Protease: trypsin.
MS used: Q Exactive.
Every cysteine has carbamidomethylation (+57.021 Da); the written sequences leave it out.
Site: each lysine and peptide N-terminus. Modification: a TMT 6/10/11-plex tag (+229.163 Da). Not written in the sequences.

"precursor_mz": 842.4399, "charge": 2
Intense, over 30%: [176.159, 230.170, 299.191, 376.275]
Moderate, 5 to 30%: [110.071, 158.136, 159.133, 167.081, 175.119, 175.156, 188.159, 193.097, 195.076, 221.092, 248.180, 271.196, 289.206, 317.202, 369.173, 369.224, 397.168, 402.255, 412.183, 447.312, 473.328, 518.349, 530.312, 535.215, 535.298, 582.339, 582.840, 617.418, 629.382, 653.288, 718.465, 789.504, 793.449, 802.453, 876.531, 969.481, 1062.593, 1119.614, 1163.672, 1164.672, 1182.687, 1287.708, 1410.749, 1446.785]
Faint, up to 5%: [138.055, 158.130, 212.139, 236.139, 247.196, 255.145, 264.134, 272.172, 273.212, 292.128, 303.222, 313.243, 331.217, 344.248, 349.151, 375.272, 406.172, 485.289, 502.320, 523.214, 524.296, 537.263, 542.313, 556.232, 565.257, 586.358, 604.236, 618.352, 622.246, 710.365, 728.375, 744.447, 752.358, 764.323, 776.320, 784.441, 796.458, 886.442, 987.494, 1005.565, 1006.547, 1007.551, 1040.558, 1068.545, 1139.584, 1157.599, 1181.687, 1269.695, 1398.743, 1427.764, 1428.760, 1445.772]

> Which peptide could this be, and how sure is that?
S(ph)PAGGESATVAAK (confidence 0.99)

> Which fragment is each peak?
mz,ion
376.275,y1
447.312,y2
518.349,y3
617.418,y4
718.465,y5
789.504,y6
876.531,y7
1062.593,y9
1119.614,y10
1287.708,y12
397.168,b1
565.257,b3
1269.695,y12-H2O
524.296,b4-H3PO4
710.365,b6-H3PO4
969.481,b9-H3PO4
1068.545,b10-H3PO4
1139.584,b11-H3PO4
369.173,a1
537.263,a3
793.449,parent-H3PO4++
412.183,PAGGE internal
230.170,cleaved tag